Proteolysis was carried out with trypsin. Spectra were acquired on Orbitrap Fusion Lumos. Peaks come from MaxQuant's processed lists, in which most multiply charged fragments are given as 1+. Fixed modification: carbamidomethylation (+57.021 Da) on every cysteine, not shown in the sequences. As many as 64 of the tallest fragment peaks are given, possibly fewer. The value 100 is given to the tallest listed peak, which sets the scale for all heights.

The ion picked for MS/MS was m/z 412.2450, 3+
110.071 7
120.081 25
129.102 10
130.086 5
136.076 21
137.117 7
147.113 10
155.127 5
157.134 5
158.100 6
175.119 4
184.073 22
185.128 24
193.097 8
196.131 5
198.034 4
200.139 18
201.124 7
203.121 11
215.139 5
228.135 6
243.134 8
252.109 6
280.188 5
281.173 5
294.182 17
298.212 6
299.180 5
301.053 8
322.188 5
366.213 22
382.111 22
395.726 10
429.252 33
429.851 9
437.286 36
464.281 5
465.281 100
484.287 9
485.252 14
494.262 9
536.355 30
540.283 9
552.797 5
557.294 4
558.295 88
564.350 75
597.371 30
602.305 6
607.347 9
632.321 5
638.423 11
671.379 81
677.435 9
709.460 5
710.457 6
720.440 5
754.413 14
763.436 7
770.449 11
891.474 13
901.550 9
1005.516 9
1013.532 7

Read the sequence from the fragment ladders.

For precursor m/z 412.2450 and charge 3+: neutral mass 1233.713 Da.

Reading the y ions from the C-terminus, with water plus a proton (19.018) as the start:
y1 185.128: +166.110 = R(+10.01)
y2 298.212: +113.084 = L/I
y3 429.252: +131.040 = M
y4 558.295: +129.043 = E
y5 671.379: +113.084 = L/I
y6 770.449: +99.070 = V
Last y -> MH+ (whole peptide): 464.27 = a stretch that the mass alone does not identify

The b ions, taken from the N-terminus, build up from a proton (1.007):
b(n) 366.213: +365.206 = a stretch that the mass alone does not identify
b(n) 465.281: +99.068 = V
b(n) 564.350: +99.069 = V
b(n) 677.435: +113.085 = L/I

Putting the steps together: (365.206 Da)VVLEMLR(+10). This is not a full sequence. Leu and Ile weigh the same, so both are written L.

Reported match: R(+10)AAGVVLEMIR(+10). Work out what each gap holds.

R(+10)AAG accounts for the 365.206 gap (calc. 365.205).
Total: 1233.713 Da calculated, 1233.713 Da from the precursor.

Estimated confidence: 99%
Peaks accounted for: b5+ 465.281; y4+ 558.295; y5+ 671.379; b6+ 564.350; a5+ 437.286; y3+ 429.252; a6+ 536.355; y1+ 185.128; b4+ 366.213; y6+ 770.449; y4-H2O+ 540.283; b7+ 677.435; int LE 243.134; y2+ 298.212; int AGV 228.135; int LE-CO 215.139